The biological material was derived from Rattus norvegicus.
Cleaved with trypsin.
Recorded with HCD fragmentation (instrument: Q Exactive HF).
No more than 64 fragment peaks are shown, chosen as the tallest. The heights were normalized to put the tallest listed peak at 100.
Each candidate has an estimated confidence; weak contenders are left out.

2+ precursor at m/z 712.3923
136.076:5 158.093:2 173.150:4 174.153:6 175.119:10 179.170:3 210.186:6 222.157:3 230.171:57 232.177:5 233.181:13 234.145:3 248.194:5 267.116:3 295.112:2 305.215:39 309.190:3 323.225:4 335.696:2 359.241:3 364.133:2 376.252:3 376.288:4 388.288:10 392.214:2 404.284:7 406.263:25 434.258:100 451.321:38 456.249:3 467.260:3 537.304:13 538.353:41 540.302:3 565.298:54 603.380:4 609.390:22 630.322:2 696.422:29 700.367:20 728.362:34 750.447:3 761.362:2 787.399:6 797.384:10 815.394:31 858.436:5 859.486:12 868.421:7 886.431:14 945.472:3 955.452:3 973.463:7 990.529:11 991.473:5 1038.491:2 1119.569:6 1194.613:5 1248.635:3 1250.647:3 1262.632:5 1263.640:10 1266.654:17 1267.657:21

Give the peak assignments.
- 451.321: y1 +K(tmtpro)
- 538.353: y2 +S
- 609.390: y3 +A
- 696.422: y4 +S
- 859.486: y5 +Y
- 990.529: y6 +M
- 434.258: b1 +(tmtpro)-E
- 565.298: b2 +M
- 728.362: b3 +Y
- 815.394: b4 +S
- 886.431: b5 +A
- 973.463: b6 +S
- 797.384: b4-H2O
- 868.421: b5-H2O
- 955.452: b6-H2O
- 406.263: a1
- 537.304: a2
- 700.367: a3
- 787.399: a4
- 858.436: a5
- 945.472: a6
- 267.116: internal MY-CO
- 295.112: internal MY
- 136.076: Imm-Y
- 305.215: intact tag

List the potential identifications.
1. (tmtpro)-EMYSASK(tmtpro)	very strong